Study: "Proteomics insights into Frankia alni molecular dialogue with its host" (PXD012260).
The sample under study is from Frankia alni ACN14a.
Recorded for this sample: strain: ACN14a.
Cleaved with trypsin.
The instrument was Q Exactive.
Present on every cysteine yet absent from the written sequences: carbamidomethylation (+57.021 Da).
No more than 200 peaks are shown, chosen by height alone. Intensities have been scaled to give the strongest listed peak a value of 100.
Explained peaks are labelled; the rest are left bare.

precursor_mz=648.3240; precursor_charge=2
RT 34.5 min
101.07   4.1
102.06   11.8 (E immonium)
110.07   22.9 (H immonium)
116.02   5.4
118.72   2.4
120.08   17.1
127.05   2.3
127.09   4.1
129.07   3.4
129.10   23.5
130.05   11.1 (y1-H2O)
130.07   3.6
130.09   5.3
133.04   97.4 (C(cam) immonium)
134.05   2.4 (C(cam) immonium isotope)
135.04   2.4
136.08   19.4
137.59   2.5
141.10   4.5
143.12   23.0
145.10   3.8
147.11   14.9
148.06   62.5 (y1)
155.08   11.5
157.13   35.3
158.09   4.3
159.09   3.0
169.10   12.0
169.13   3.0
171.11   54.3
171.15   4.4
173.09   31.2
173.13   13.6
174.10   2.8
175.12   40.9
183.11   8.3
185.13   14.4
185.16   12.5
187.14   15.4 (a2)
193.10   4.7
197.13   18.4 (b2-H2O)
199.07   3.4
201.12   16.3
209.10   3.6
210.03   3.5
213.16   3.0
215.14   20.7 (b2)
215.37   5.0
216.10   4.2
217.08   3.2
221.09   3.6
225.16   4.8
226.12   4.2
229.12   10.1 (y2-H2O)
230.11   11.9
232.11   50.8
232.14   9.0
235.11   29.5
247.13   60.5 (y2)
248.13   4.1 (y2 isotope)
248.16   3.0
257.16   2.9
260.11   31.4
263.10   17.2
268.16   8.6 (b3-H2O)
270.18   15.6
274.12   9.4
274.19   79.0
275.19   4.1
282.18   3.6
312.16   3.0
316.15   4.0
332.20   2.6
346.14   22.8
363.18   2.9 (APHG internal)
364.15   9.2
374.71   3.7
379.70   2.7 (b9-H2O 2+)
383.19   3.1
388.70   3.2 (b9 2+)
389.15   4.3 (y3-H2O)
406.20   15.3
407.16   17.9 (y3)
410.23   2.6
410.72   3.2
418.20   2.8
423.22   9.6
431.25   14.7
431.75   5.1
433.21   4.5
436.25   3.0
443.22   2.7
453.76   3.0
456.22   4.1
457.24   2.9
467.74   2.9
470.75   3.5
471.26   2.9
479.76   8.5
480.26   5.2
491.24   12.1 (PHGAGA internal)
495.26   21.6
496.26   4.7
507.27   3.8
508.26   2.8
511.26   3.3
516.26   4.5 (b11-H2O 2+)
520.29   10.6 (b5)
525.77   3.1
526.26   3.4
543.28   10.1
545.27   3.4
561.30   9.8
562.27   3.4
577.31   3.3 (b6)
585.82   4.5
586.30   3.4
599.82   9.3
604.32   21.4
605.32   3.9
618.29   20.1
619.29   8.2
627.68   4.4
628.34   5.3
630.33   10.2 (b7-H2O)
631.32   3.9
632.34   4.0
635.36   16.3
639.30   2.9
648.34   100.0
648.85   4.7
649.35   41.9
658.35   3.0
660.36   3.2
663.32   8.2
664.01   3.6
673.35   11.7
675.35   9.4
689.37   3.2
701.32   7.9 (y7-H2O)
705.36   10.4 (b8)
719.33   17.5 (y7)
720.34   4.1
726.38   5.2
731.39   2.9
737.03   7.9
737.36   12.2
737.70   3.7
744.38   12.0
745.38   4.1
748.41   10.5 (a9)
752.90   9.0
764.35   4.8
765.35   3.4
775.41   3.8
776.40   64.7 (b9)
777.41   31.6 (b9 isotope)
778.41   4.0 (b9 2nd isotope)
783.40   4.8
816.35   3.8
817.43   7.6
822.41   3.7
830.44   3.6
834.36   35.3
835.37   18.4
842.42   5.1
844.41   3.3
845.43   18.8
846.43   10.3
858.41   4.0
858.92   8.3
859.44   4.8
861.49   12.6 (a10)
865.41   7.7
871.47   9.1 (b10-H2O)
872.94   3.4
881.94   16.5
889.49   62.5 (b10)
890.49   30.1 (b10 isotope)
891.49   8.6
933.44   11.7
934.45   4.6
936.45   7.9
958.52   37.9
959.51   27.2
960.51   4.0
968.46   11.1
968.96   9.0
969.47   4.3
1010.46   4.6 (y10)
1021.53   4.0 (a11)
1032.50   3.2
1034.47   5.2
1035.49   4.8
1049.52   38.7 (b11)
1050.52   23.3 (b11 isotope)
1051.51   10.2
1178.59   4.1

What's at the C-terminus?
It is glutamate (E).

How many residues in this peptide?
13 residues long.

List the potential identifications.
LTAPHGAGAICVE
How sure: 99%